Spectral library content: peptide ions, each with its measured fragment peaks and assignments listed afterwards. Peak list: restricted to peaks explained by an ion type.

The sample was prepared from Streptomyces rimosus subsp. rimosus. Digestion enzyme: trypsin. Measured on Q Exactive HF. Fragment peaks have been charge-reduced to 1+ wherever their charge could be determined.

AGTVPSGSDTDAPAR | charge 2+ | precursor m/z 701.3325
{157.097, 2} (int. PS-CO)|{175.120, 9} (y1)|{185.093, 3} (int. PS)|{202.119, 2} (a3)|{212.104, 16} (b3-H2O)
{230.114, 18} (b3)|{240.134, 1} (int. APA)|{301.188, 5} (a4)|{311.172, 10} (b4-H2O)|{329.146, 1} (int. PSGS)
{329.183, 2} (b4)|{414.248, 13} (y4)|{444.175, 2} (int. PSGSD)|{630.322, 4} (y6)|{745.352, 2} (y7)
{832.384, 1} (y8)|{889.408, 8} (y9)|{976.436, 11} (y10)|{1055.478, 2} (y11-H2O)|{1056.478, 2} (y11-H2O+i)
{1073.490, 100} (y11)
Estimated confidence: 99%

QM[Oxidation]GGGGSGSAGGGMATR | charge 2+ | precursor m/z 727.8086
{175.119, 52} (y1)|{259.075, 14} (b2-NH3)|{276.102, 16} (b2)|{316.097, 20} (b3-NH3)|{347.203, 30} (y3)
{373.117, 25} (b4-NH3)|{430.140, 33} (b5-NH3)|{649.312, 87} (y7)|{720.345, 63} (y8)|{807.381, 44} (y9)
{864.395, 85} (y10)|{951.447, 59} (y11)|{1008.445, 39} (y12)|{1065.487, 21} (y13)|{1179.523, 100} (y15)
Estimated confidence: 99%

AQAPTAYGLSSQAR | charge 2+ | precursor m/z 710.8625
{101.071, 5} (imm(Q))|{136.076, 9} (imm(Y))|{141.103, 5} (int. AP-CO)|{169.097, 6} (int. AP)|{171.113, 11} (int. GL)
{173.129, 14} (int. LS-CO)|{175.120, 26} (y1)|{181.097, 6} (int. PT-H2O)|{183.077, 16} (b2-NH3)|{199.108, 12} (int. PT)
{200.104, 71} (b2)|{201.124, 5} (int. LS)|{252.136, 9} (int. APT-H2O)|{270.145, 12} (int. APT)|{271.141, 20} (b3)
{297.156, 5} (int. QAP)|{548.280, 12} (y5)|{718.386, 54} (y7)|{881.450, 50} (y8)|{952.487, 33} (y9)
{1053.529, 23} (y10)|{1150.587, 100} (y11)|{1221.619, 29} (y12)
Estimated confidence: 99%

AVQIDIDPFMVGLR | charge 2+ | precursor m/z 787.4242
{120.081, 2} (imm(F))|{143.118, 17} (a2)|{171.113, 16} (b2)|{175.119, 5} (y1)|{201.124, 2} (int. ID-CO)
{214.155, 8} (int. QI-CO)|{228.135, 3} (int. VQ)|{229.118, 2} (int. ID)|{242.150, 3} (int. QI)|{245.129, 1} (int. PF)
{271.177, 1} (a3)|{299.172, 33} (b3)|{345.225, 6} (y3)|{357.178, 7} (int. QID)|{376.169, 2} (int. PFM)
{412.256, 2} (b4)|{444.294, 4} (y4)|{527.283, 3} (b5)|{575.335, 2} (y5)|{722.403, 2} (y6)
{802.429, 2} (y7-NH3)|{819.456, 100} (y7)|{917.460, 1} (y8-NH3)|{934.482, 21} (y8)|{1047.567, 15} (y9)
{1162.594, 35} (y10)|{1275.678, 21} (y11)|{1385.725, 8} (y12-H2O)|{1386.710, 3} (y12-NH3)|{1403.736, 2} (y12)
Estimated confidence: 99%

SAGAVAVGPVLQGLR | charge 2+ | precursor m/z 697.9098
{159.074, 6} (b2)|{200.103, 3} (int. AGA)|{216.098, 23} (b3)|{228.135, 6} (int. GAV)|{242.150, 3} (int. LQ)
{254.150, 3} (int. VGP)|{259.140, 11} (a4)|{269.122, 10} (b4-H2O)|{287.135, 35} (b4)|{299.171, 7} (int. LQG)
{358.207, 6} (a5)|{368.193, 12} (b5-H2O)|{386.204, 12} (b5)|{429.247, 4} (a6)|{439.231, 12} (b6-H2O)
{457.241, 11} (b6)|{473.282, 3} (y4)|{586.367, 3} (y5)|{782.491, 40} (y7)|{822.490, 3} (y8-NH3)
{839.512, 100} (y8)|{938.581, 49} (y9)|{1009.618, 72} (y10)|{1108.689, 22} (y11)
Estimated confidence: 99%